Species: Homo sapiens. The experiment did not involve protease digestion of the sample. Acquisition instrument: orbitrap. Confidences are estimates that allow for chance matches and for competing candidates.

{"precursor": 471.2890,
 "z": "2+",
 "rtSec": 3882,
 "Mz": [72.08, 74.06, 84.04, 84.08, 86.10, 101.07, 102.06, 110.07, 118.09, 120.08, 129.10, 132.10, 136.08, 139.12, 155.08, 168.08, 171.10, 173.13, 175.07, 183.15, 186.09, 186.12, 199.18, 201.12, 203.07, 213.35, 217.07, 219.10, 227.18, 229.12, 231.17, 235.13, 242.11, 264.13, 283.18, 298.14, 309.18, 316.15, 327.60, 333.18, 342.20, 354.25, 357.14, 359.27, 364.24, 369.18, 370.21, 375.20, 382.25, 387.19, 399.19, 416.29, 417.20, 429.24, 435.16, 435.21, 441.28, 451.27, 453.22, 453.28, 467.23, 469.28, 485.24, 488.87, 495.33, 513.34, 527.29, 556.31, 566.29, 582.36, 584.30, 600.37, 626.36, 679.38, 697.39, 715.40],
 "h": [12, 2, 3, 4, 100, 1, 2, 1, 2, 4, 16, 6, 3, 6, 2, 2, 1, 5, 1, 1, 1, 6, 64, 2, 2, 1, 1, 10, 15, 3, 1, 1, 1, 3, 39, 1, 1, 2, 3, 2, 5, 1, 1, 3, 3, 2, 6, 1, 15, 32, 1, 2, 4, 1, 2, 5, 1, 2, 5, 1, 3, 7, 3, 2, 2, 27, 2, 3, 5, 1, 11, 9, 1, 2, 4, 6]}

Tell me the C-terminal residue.
L/I = leucine or isoleucine.

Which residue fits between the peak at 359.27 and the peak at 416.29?
For a gap of 57.02, the match is glycine (G), with residue mass 57.02.

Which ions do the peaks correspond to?
132.10 is y1 | 231.17 is y2 | 359.27 is y3 | 416.29 is y4 | 513.34 is y5 | 600.37 is y6 | 715.40 is y7 | 227.18 is b2 | 342.20 is b3 | 429.24 is b4 | 582.36 is y6-18 | 697.39 is y7-18 | 199.18 is a2 | 155.08 is internal PG | 175.07 is internal DS-28 | 186.12 is internal GK | 201.12 is internal LD-28 | 203.07 is internal DS | 229.12 is internal LD | 242.11 is internal SPG | 283.18 is internal PGK | 298.14 is internal LDS-18 | 316.15 is internal LDS | 357.14 is internal DSPG | 370.21 is internal SPGK | 382.25 is internal PGKV | 72.08 is immonium V | 84.08 is immonium K-17 | 86.10 is immonium L/I

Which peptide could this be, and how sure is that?
1. LLDSPGKVL (0.99)

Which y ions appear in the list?
y1, y2, y3, y4, y5, y6 and y7.

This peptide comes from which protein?
Bifunctional phosphoribosylaminoimidazole carboxylase/phosphoribosylaminoimidazole succinocarboxamide synthetase (PAICS, P22234), residues 24 to 32.